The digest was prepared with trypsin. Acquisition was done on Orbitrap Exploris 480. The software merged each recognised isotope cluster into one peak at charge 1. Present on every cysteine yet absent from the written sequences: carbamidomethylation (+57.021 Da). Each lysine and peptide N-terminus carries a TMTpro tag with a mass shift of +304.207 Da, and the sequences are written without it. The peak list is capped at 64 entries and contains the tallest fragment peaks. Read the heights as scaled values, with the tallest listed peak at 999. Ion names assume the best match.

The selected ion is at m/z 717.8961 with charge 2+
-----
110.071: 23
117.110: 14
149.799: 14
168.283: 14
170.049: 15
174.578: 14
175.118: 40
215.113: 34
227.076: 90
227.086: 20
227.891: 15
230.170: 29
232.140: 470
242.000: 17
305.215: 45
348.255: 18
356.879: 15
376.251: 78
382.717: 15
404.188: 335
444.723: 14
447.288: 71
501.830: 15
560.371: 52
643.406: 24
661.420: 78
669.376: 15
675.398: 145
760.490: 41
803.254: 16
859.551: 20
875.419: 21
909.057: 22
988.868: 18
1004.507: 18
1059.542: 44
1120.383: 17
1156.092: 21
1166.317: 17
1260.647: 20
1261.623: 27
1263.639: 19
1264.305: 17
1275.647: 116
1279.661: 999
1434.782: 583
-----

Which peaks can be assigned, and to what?
y1 +R = 175.118, y2 +G = 232.140, y4 +GD = 404.188, y9 = 875.419, y11 +AL = 1059.542, b1 +A = 376.251, b2 +A = 447.288, b3 +L = 560.371, b4 +T = 661.420, b5 +V = 760.490, b6 +V = 859.551, y2-NH3 = 215.113, b4-H2O = 643.406, a1 = 348.255, parent = 1434.782, tag ion = 305.215

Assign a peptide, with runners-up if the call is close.
- AALTVVGDGDGR [confident]

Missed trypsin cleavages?
It has none.